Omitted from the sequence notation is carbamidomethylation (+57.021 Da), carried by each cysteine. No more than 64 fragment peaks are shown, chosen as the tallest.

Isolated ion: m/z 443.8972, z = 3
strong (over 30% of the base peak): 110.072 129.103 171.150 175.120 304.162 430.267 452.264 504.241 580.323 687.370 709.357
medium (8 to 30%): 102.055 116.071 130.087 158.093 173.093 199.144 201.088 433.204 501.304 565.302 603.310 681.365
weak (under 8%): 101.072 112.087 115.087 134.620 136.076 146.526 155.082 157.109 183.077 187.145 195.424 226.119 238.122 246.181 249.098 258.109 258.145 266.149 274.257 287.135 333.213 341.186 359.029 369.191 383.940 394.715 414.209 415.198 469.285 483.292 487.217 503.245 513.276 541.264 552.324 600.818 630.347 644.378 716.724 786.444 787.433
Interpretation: EAIRQEVAEER
How sure: confident, 99%
Modified residues: none | Calculated monoisotopic mass: 1328.6684 Da | Explained intensity: 45% | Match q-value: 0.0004 | Organism: Neurospora crassa | Observed mass: 1328.670 Da
Fragment ions: 101.072 imm(Q); 102.055 a1; 112.087 imm(R-NH3); 157.109 y1-H2O; 158.093 y1-NH3; 173.093 a2; 175.120 y1; 183.077 b2-H2O; 201.088 b2; 258.109 internal-QE; 287.135 y2-NH3; 304.162 y2; 414.209 internal-RQE; 415.198 y3-H2O; 433.204 y3; 452.264 b4-H2O; 469.285 internal-AIRQ; 487.217 y4-NH3; 504.241 y4; 513.276 internal-RQEV; 565.302 y9(2+); 580.323 b5-H2O; 600.818 y10(2+); 603.310 y5; 709.357 b6-H2O

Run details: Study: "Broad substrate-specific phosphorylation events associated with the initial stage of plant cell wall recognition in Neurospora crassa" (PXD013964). Sample organism: Neurospora crassa. Experimental condition: strain: FGSC 2489; genotype: wild type; medium: Vogel's salts, pre-grown on 2% sucrose; treatment: cellobiose; dose: 0.5%; time: 2 minute. The proteins had been digested by trypsin. Source instrument: Q Exactive.